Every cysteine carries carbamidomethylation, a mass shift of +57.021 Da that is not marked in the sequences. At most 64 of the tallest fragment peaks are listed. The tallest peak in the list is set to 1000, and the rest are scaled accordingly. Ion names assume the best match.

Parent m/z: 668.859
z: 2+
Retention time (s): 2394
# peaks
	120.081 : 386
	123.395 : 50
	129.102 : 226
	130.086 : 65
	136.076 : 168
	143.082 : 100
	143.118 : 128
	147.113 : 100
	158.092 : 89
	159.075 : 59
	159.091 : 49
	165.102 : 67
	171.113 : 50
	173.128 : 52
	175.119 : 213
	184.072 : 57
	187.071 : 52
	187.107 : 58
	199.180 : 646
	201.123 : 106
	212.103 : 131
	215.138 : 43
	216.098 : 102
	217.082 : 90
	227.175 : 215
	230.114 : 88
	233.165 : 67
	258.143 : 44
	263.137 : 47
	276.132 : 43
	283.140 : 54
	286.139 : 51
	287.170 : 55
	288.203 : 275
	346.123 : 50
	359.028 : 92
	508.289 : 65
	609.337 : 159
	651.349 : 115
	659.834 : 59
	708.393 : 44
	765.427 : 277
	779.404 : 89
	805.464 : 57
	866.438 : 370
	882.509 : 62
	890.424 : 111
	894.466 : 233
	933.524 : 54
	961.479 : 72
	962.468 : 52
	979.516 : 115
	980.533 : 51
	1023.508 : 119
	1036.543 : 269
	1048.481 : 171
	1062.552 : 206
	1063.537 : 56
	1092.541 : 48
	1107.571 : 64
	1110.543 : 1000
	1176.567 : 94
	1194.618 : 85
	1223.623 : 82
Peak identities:
- y1 +R, 175.119
- y5, 651.349
- y6 +Q, 779.404
- y7 +S, 866.438
- y8 +L, 979.516
- y9 +G, 1036.543
- y10 +A, 1107.571
- y11 +S, 1194.618
- b2 +AA, 143.082
- b3 +S, 230.114
- y1-NH3, 158.092
- b3-H2O, 212.103
- b4-H2O, 283.140
- precursor-H2O 2+, 659.834
- internal-SAG, 216.098
- internal-GLS, 258.143
- immonium F, 120.081
Match: AASAGLSQSLFER, 90%
Molecular formula: C57H93N17O20
Explained intensity: 28%
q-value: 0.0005

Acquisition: Cleavage enzyme: trypsin. Acquisition: HCD on LTQ Orbitrap.